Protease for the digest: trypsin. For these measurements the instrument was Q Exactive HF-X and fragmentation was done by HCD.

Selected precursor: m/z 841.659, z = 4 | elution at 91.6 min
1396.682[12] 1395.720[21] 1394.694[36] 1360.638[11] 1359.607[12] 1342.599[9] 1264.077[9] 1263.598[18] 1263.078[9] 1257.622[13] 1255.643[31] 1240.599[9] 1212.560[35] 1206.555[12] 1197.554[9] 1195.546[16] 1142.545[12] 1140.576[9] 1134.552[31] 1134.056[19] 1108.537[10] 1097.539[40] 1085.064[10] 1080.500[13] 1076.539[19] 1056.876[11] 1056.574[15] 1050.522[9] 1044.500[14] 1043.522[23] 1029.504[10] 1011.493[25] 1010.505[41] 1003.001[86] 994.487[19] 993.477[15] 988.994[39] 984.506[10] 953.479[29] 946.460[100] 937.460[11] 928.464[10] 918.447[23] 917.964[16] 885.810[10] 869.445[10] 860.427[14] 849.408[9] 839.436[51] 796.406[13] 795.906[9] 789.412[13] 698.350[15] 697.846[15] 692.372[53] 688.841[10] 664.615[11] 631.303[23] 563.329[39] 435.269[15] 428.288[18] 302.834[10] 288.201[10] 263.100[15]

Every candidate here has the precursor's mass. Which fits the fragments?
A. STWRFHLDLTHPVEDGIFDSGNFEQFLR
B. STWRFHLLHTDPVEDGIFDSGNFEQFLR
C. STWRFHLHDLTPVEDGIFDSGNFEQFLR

(A)
The number of matched b and y ions is 24 for A, 22 for B and 22 for C.

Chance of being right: 99%
Fragment annotation:
263.100 internal FD
288.201 y2
435.269 y3
563.329 y4
631.303 b16+++
688.841 b11-H2O++
692.372 y5
697.846 b11++
698.350 b11++ M+1
795.906 b13++
796.406 b13++ M+1
839.436 y6
860.427 b14++
917.964 b15++
928.464 b7
937.460 b16-H2O++
946.460 b16++
953.479 y7
993.477 y8-NH3
994.487 b17-NH3++
1003.001 b17++
1010.505 y8
1043.522 b8
1076.539 b18++
1080.500 y9-NH3
1097.539 y9
1134.056 b19++
1134.552 b19++ M+1
1195.546 y10-NH3
1197.554 b21-NH3++
1212.560 y10
1240.599 b10-NH3
1257.622 b10
1263.078 b22++
1342.599 y11-NH3
1359.607 y11
1394.694 b11